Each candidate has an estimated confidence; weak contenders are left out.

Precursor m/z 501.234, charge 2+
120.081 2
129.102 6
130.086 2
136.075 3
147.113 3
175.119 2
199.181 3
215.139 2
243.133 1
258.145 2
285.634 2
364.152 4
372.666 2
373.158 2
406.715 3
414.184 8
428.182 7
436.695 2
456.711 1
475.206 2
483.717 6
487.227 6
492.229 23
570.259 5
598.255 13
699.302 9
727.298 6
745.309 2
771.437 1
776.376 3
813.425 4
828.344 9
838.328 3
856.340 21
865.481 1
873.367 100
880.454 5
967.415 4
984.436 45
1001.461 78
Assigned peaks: 147.113: y1+, 570.259: y4+, 285.634: y4++, 372.666: y6++, 873.367: y7+, 258.145: b2+, 428.182: b7++, 129.102: y1-H2O+, 130.086: y1-NH3+, 727.298: y6-NH3+, 364.152: y6-NH3++, 856.340: y7-NH3+, 838.328: b7-NH3+, 492.229: precursor-H2O++, 1001.461: precursor+, 120.081: F immonium
Likeliest peptide: KESSFEM[+15.9949]K (prob. 90%)
Modifications: oxidation on M7; Molecular formula: C42H68N10O16S; Explained intensity: 66%; Bonds covered: 4 of 7; Stretches of unproven order: F5-M7

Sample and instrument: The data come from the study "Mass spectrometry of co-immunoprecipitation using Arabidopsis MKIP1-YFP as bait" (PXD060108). The sample analysed here came from Arabidopsis thaliana. Recorded for this sample: strain: Col-0; extract: anti-YFP co-immunoprecipitate. The digestion used trypsin. Instrument for these spectra: Q Exactive. Fragment peaks have been charge-reduced to 1+ wherever their charge could be determined.